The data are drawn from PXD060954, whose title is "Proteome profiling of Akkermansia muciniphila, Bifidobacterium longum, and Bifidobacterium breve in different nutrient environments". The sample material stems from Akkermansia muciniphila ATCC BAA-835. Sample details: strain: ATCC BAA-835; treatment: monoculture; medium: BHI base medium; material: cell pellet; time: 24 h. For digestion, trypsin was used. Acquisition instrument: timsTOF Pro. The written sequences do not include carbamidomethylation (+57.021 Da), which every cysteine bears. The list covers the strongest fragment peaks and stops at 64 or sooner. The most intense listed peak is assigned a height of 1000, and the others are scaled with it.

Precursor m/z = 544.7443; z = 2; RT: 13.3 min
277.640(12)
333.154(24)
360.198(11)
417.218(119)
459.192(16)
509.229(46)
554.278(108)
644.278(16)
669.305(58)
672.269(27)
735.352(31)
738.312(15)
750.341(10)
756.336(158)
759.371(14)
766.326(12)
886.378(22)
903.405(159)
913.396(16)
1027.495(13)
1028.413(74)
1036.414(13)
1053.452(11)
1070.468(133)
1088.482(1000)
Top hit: ANFSDHGANR
Estimated confidence: 0.99
Also possible: n/a
Molecular formula: C44H65N17O16 | Theoretical neutral mass: 1087.4795 Da | Precursor error: -5.0 ppm | Bonds covered: 7 of 9 | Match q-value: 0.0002 | Measured neutral mass: 1087.474 Da | Order not shown by the fragments: A8-R10
Fragment ions: {"y5++": 277.64, "b3+": 333.15, "y3+": 360.20, "y4+": 417.22, "y9++": 509.23, "y5+": 554.28, "a6+": 644.28, "y6+": 669.31, "b6+": 672.27, "y7+": 756.34, "y8-NH3+": 886.38, "y8+": 903.41, "p+": 1088.48}